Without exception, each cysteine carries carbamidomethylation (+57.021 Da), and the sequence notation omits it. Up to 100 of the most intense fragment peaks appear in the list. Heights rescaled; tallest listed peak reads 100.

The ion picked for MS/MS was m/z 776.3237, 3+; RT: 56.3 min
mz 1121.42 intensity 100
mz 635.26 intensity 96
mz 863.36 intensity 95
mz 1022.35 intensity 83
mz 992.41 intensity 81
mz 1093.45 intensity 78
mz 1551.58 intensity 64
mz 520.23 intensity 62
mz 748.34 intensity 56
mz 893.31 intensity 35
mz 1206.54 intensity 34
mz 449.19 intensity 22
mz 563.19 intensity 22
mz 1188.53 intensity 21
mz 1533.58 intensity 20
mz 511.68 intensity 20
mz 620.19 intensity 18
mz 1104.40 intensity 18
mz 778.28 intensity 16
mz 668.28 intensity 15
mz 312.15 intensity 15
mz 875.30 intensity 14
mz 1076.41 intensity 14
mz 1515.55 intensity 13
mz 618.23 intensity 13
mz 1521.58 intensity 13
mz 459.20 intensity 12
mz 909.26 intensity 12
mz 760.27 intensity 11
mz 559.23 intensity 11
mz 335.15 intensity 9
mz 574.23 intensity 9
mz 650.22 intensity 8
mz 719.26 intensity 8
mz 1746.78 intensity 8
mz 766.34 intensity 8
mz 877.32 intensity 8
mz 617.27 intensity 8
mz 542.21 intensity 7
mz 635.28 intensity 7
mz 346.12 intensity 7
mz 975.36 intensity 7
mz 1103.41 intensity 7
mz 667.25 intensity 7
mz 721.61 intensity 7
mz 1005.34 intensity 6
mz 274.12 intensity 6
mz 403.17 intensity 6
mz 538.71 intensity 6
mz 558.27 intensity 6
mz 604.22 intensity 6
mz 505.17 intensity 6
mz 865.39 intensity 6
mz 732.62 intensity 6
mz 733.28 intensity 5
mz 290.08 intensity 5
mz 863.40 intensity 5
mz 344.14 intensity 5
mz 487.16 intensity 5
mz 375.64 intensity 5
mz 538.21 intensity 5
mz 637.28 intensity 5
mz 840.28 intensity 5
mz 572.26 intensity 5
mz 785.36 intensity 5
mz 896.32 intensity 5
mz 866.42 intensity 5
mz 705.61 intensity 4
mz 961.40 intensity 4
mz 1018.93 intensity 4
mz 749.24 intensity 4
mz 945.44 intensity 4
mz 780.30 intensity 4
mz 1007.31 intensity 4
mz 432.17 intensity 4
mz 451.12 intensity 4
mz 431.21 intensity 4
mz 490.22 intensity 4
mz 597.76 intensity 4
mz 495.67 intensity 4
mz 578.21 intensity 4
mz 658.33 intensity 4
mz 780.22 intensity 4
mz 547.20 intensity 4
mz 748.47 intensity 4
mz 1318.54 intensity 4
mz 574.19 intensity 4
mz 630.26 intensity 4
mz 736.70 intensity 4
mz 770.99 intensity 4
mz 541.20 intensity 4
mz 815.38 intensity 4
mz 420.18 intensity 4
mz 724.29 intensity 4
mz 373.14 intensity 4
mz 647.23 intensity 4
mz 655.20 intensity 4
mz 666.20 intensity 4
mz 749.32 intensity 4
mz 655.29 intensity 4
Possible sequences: {"LCECSQDEVLTEDLDANCR": 0.99}
Modified residues: only the fixed ones; Monoisotopic mass: 2325.9512 Da; Matched intensity: 65%; Residues whose order the peaks leave open: L1-C2, C18-R19
Interpreted peaks: b9 (1121.42), y5 (635.26), y7 (863.36), b8 (1022.35), y8 (992.41), y9 (1093.45), y4 (520.23), y6 (748.34), b7 (893.31), y10 (1206.54), y3 (449.19), b4 (563.19), y10-H2O (1188.53), b9-NH3 (1104.40), b6 (778.28), b7-H2O (875.30), y5-NH3 (618.23), b6-H2O (760.27), y2 (335.15), b5 (650.22), y13-H2O++ (766.34), internal-ANC (346.12), b9-H2O (1103.41), b2 (274.12), b3 (403.17), y9-NH3++ (538.71), internal-ECSQ (505.17), internal-CE (290.08), internal-DEV (344.14), y3-NH3 (432.17), b11-NH3 (1318.54), internal-QDE (373.14)

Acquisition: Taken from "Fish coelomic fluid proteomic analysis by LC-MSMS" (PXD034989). enzyme=trypsin. Tandem mass spectra were obtained on timsTOF Pro.